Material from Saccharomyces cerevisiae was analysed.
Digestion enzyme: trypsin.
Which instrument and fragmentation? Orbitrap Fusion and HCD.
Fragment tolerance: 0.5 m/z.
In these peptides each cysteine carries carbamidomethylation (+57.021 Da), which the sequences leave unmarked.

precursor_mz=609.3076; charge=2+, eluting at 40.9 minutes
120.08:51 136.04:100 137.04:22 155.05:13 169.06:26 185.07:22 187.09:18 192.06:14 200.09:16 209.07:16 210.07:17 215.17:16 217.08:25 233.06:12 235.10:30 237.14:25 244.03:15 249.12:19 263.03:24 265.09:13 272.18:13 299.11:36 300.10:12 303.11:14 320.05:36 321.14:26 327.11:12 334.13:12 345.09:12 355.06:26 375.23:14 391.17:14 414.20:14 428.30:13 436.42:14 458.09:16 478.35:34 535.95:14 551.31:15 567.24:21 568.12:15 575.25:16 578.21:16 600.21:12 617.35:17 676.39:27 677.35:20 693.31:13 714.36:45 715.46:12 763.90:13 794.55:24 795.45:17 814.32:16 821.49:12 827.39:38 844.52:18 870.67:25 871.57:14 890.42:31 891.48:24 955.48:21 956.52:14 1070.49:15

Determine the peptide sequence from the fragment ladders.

The precursor ion (m/z 609.3076, charge 2+) has a neutral mass of 1216.601 Da.

y series (read from the C-terminus; start 19.018, water plus a proton):
y? 155.05: +136.03 = a gap that this step does not resolve
y? 321.14: +166.09 = a gap that this step does not resolve
y? 567.24: +246.10 = a gap that fits D + M, or F + V, or M(+15.99) + V (order open)
y? 714.36: +147.12 = F
y? 827.39: +113.03 = L/I
y? 955.48: +128.09 = a gap that fits K/Q, or A + G (order open)
y? 1070.49: +115.01 = D
From: last y ion; to: whole peptide (MH+); difference: 147.12 = F

b series | from N-terminus | start H+ (1.007):
b2 263.03: +262.02 = a gap that fits D + F, or D + M(+15.99), or M + M, or V + Y (order open)
b3 320.05: +57.02 = G
b4 391.17: +71.12 = A

Sequence with mass gaps: FDGALF(246.10 Da)(166.09 Da)(136.03 Da). L = Leu or Ile.

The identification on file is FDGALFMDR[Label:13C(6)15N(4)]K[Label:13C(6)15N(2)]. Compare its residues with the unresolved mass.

MD accounts for the 246.10 gap (calc. 246.067).
R[Label:13C(6)15N(4)] accounts for the 166.09 gap (calc. 166.109).
K[Label:13C(6)15N(2)] accounts for the 136.03 gap (calc. 136.109).
Calculated mass 1216.603 Da; observed 1216.601 Da.

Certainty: 0.99
Peak annotations: 155.05 (y1), 321.14 (y2), 567.24 (y4), 714.36 (y5), 827.39 (y6), 414.20 (y6^2), 955.48 (y8), 478.35 (y8^2), 1070.49 (y9), 535.95 (y9^2), 263.03 (b2), 320.05 (b3), 391.17 (b4), 235.10 (a2), 600.21 (p-H2O^2), 715.46 (y5+i), 956.52 (y8+i)